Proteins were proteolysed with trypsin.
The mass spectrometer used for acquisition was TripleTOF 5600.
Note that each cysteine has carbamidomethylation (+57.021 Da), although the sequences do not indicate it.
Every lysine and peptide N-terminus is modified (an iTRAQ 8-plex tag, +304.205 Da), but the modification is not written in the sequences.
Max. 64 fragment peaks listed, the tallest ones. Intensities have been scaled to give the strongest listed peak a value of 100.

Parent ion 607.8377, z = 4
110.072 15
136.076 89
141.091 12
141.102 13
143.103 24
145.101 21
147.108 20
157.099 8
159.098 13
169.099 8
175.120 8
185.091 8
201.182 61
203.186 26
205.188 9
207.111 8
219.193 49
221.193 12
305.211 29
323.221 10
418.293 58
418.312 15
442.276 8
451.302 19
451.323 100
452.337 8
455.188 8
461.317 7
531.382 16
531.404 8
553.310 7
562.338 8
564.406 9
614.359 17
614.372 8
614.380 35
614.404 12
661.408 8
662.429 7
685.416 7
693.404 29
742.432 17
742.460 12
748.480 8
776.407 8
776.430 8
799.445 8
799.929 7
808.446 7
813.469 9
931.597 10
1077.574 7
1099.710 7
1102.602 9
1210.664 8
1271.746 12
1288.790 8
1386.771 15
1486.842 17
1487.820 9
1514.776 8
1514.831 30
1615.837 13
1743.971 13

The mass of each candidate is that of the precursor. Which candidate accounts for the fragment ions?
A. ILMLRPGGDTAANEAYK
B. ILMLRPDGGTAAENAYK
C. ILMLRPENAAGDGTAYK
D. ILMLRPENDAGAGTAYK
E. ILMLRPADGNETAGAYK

E, peptide ILMLRPADGNETAGAYK.

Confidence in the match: 99%
Ions assigned:
  451.323 y1+
  614.380 y2+
  685.416 y3+
  742.432 y4+
  813.469 y5+
  418.293 b1+
  531.382 b2+
  662.429 b3+
  931.597 b5+
  1099.710 b7+
  1271.746 b9+
  693.404 b10++
  1514.831 b11+
  808.446 b12++
  1743.971 b14+
  799.445 b12-H2O++
  799.929 b12-NH3++
  1486.842 a11+
  141.102 int. PA-CO
  169.099 int. PA
  455.188 int. PADGN
  136.076 immonium Y
  305.211 whole tag